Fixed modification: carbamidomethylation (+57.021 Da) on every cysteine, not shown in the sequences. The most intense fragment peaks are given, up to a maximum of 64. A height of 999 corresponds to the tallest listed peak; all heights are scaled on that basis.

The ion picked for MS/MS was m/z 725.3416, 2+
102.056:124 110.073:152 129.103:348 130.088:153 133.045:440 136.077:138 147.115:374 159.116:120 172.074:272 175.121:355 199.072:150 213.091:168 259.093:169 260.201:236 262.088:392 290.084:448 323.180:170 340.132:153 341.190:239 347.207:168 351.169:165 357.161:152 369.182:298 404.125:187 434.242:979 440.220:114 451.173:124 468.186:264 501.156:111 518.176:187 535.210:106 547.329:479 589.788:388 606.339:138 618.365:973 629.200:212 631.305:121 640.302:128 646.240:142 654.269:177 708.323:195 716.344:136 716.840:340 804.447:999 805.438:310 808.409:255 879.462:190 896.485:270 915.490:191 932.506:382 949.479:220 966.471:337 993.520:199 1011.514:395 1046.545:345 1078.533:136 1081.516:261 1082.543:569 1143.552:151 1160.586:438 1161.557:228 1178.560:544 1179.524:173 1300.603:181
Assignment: CENGGRCILNEK [unlikely, 35%]
Precursor neutral mass: 1448.669 Da
Matched peaks: 102.06 is imm. E, 129.10 is y1-18, 130.09 is y1-17, 133.05 is a1, 147.12 is y1, 262.09 is a2, 290.08 is b2, 404.13 is b3, 518.18 is b5, 716.34 is precursor-18^2+, 915.49 is y7-17, 932.51 is y7, 1046.55 is y9, 1143.55 is y10-17, 1160.59 is y10

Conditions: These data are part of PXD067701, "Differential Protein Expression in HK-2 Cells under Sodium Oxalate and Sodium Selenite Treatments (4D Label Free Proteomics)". Species: Homo sapiens. Human proximal tubular HK-2 cells were exposed to sodium oxalate (with sodium selenite also studied) to investigate oxalate-induced injury and ferroptosis by label-free proteomics. These runs hold untreated HK-2 cells and sodium oxalate-treated cells, three replicates each. Experimental condition: strain: HK-2; material: cells; treatment: sodium oxalate. The proteins were cleaved with trypsin. Instrument: Q Exactive, HCD.